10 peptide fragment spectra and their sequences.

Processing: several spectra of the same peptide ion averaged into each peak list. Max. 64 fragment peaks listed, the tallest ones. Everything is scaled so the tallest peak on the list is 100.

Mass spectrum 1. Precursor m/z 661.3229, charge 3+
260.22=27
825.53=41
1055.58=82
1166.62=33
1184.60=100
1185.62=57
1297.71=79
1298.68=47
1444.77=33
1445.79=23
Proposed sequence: YLNFFLEDDDELAHIK 90%
Share of listed intensity explained: 94%
Peak identities: 260.22 y2 | 825.53 y7 | 1055.58 y9 | 1184.60 y10 | 1185.62 y10 M+1 | 1297.71 y11 | 1298.68 y11 M+1 | 1444.77 y12 | 1445.79 y12 M+1

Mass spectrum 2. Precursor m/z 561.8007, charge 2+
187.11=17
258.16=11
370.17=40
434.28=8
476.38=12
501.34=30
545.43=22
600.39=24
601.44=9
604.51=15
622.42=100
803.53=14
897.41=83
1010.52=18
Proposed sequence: YSHLVTQFK 90%
Share of listed intensity explained: 54%
Peak identities: 370.17 b3-H2O | 501.34 b4 | 600.39 b5 | 601.44 b5 M+1 | 604.51 y5-H2O | 622.42 y5

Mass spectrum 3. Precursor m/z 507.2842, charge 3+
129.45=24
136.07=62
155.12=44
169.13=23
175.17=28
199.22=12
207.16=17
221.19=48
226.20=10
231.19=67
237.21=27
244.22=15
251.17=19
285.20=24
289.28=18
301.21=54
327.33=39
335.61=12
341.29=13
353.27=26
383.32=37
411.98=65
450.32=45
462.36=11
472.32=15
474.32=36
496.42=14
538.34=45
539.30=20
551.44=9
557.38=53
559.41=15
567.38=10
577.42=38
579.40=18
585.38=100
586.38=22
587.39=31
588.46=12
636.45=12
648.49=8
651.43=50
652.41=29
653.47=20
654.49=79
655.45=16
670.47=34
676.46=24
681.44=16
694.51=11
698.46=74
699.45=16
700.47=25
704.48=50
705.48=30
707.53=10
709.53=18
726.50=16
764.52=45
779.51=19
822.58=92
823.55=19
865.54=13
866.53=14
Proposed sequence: YHINGLPAGTIHVK 99%
Share of listed intensity explained: 39%
Peak identities: 136.07 immonium Y | 301.21 b2 | 383.32 y3 | 411.98 y8++ | 462.36 b9++ | 496.42 y4 | 567.38 b5-H2O | 579.40 y5-H2O | 585.38 b5 | 586.38 b5 M+1 | 636.45 y6-H2O | 654.49 y6 | 655.45 y6 M+1 | 681.44 b6-NH3 | 698.46 b6 | 699.45 b6 M+1 | 707.53 y7-H2O | 822.58 y8 | 823.55 y8 M+1 | 866.53 b8

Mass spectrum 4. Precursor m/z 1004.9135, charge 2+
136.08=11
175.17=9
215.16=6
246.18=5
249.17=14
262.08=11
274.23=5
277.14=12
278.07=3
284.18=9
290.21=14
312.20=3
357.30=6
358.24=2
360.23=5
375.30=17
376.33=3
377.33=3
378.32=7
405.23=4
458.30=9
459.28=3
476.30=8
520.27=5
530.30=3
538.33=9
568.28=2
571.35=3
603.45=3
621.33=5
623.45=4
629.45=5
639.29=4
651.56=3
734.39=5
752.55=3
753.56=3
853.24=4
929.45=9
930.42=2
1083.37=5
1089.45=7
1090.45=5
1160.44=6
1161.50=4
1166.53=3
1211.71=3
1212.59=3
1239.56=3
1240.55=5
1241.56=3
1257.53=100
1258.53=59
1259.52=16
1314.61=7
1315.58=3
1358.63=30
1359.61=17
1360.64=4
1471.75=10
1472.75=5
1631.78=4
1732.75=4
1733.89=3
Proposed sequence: YITC(cam)LTPAC(cam)SC(cam)NYDDR 99%
Share of listed intensity explained: 69%
Peak identities: 175.17 y1 | 249.17 a2 | 277.14 b2 | 290.21 y2 | 360.23 b3-H2O | 378.32 b3 | 405.23 y3 | 520.27 b4-H2O | 538.33 b4 | 568.28 y4 | 623.45 a5 | 629.45 y10++ | 734.39 b6-H2O | 752.55 b6 | 929.45 y7 | 930.42 y7 M+1 | 1089.45 y8 | 1090.45 y8 M+1 | 1160.44 y9 | 1161.50 y9 M+1 | 1239.56 y10-H2O | 1240.55 y10-NH3 | 1241.56 y10-NH3 M+1 | 1257.53 y10 | 1258.53 y10 M+1 | 1358.63 y11 | 1359.61 y11 M+1 | 1471.75 y12 | 1472.75 y12 M+1 | 1631.78 y13 | 1732.75 y14 | 1733.89 y14 M+1

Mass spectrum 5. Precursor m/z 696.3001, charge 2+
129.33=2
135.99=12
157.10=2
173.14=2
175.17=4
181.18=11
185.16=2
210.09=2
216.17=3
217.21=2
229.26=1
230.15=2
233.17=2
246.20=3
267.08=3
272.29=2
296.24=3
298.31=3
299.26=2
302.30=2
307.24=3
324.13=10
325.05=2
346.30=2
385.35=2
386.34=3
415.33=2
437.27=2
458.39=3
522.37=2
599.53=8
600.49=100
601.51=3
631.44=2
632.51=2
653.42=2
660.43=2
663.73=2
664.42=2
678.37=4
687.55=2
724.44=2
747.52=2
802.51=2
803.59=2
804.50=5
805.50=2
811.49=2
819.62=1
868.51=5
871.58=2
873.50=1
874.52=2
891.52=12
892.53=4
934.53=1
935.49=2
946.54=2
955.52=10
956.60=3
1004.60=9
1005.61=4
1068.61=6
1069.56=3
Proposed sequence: YC(cam)LSGSSDSM(ox)IR 90%
Share of listed intensity explained: 16%
Peak identities: 157.10 y1-H2O | 175.17 y1 | 296.24 a2 | 324.13 b2 | 522.37 y4 | 811.49 y7 | 868.51 y8 | 955.52 y9 | 956.60 y9 M+1 | 1068.61 y10 | 1069.56 y10 M+1

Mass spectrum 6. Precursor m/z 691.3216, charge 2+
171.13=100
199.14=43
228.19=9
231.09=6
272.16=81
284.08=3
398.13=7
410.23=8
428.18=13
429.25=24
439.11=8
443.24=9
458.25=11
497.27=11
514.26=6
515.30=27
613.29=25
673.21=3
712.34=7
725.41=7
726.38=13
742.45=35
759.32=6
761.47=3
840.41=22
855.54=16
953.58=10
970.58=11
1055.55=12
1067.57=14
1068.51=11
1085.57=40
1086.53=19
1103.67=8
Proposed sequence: VVDDLNLSSS(ph)PR 95%
Share of listed intensity explained: 80%
Peak identities: 171.13 a2 | 199.14 b2 | 272.16 y2 | 428.18 y4-H3PO4 | 429.25 b4 | 439.11 y3 | 514.26 a5 | 515.30 y5-H3PO4 | 613.29 y5 | 726.38 y6 | 742.45 y7-H3PO4 | 840.41 y7 | 855.54 y8-H3PO4 | 953.58 y8 | 970.58 y9-H3PO4 | 1068.51 y9 | 1085.57 y10-H3PO4 | 1086.53 y10-H3PO4 M+1

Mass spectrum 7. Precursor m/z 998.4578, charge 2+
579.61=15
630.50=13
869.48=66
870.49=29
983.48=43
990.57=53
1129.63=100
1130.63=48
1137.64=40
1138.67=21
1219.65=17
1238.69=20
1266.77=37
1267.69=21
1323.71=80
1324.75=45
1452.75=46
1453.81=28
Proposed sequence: WEDIEGHFLSLDESYR 90%
Share of listed intensity explained: 69%
Peak identities: 869.48 y7 | 870.49 y7 M+1 | 1129.63 y9 | 1130.63 y9 M+1 | 1266.77 y10 | 1267.69 y10 M+1 | 1323.71 y11 | 1324.75 y11 M+1 | 1452.75 y12 | 1453.81 y12 M+1

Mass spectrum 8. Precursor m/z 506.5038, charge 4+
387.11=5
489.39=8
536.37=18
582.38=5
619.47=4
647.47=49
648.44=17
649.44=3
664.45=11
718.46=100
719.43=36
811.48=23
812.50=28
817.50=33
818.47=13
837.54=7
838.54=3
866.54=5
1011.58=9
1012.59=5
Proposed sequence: YRVDIAFFGHVHNYER 90%
Share of listed intensity explained: 62%
Peak identities: 387.11 y9+++ | 619.47 a5 | 647.47 b5 | 648.44 b5 M+1 | 718.46 y5 or b6 | 817.50 y6 | 818.47 y6 M+1 | 837.54 a7 | 1011.58 y8

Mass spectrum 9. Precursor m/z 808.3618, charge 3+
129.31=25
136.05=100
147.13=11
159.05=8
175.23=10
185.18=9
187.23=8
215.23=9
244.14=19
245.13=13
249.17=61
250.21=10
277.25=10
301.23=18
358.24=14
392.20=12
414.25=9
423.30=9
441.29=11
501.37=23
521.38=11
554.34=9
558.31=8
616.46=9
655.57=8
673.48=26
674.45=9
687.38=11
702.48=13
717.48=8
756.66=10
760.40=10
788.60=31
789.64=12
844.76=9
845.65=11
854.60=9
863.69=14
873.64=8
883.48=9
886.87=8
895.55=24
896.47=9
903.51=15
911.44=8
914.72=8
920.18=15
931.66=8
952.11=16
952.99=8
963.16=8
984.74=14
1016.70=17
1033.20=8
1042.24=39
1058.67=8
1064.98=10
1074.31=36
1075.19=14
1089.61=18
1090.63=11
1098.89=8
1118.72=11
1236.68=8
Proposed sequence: YLDELTLSDHM(ox)WDDGN(deam)SLGPK 98%
Share of listed intensity explained: 55%
Peak identities: 136.05 immonium Y | 147.13 y1 | 159.05 immonium W | 244.14 y2 | 249.17 a2 | 277.25 b2 | 301.23 y3 | 392.20 b3 | 414.25 y4 | 501.37 y5 | 521.38 b4 | 616.46 y6 | 655.57 y7-H2O | 673.48 y7 | 674.45 y7 M+1 | 687.38 y12++ | 717.48 b6-H2O | 788.60 y8 or y14++ | 895.55 y16++ or b15-H2O++ | 903.51 y9 | 952.11 y17++ | 1016.70 y18++ | 1074.31 y19++ | 1089.61 y10 | 1236.68 y11

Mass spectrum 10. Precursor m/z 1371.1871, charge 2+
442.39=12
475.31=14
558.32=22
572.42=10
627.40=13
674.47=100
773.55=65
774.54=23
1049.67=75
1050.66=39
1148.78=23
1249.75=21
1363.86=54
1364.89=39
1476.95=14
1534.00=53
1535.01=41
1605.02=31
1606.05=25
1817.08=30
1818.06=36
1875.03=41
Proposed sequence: YVEEAEFGPDAGINTVYIVGSLELR 90%
Share of listed intensity explained: 86%
Peak identities: 674.47 y6 | 773.55 y7 | 774.54 y7 M+1 | 1049.67 y9 | 1050.66 y9 M+1 | 1148.78 y10 | 1249.75 y11 | 1363.86 y12 | 1364.89 y12 M+1 | 1476.95 y13 | 1534.00 y14 | 1535.01 y14 M+1 | 1605.02 y15 | 1606.05 y15 M+1 | 1817.08 y17 | 1818.06 y17 M+1

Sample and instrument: The material is from Zea mays. The experiment used HCD for fragmentation. The fragment scans are low resolution (about ±0.5 m/z).